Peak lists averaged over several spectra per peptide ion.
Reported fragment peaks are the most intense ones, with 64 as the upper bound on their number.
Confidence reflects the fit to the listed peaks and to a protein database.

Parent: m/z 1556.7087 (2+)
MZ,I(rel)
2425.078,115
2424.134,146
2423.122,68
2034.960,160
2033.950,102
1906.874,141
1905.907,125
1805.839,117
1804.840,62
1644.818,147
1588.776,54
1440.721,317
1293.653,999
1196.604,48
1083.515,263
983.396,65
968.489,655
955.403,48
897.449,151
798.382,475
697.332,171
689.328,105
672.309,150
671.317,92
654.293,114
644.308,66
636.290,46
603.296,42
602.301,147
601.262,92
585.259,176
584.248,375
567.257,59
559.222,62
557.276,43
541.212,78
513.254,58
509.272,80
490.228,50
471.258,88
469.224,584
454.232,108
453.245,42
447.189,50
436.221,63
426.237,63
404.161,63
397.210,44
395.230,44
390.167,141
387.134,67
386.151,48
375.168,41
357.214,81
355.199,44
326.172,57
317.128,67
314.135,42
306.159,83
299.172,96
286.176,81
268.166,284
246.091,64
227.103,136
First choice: ATIAN[+0.9840]MSPEYGATC[+57.0215]GFFPIDAVTLDYMR - high
Modifications: deamidation on N5 and carbamidomethylation on C14
Molecular formula: C138H206N32O44S3
Matched intensity: 73%
From protein: Aconitate hydratase A (acnA, P25516)
Position in protein: 301-328
Taxon: Escherichia coli
Peak labels: y11 at 1293.65, y8 at 968.49, y3 at 469.22, y6 at 798.38, y4 at 584.25, y12 at 1440.72, b3-H2O at 268.17, y9 at 1083.52, y4 13C at 585.26, y5 at 697.33, y18 13C at 2034.96, y7 at 897.45, b7-H2O at 672.31, y14 at 1644.82, y21 13C at 2424.13, int PEY at 390.17, int PE at 227.10, y16 at 1905.91, y15 13C at 1805.84, b5-H2O at 454.23, y18 at 2033.95, y2 at 306.16, b3 at 286.18, b4 at 357.21, y21 at 2423.12, y15 at 1804.84, int PID at 326.17, int PEYG at 447.19, y10 at 1196.60, int PIDA at 397.21, int SPE at 314.14

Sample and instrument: The sample was obtained from Escherichia coli. Fragmentation method: HCD.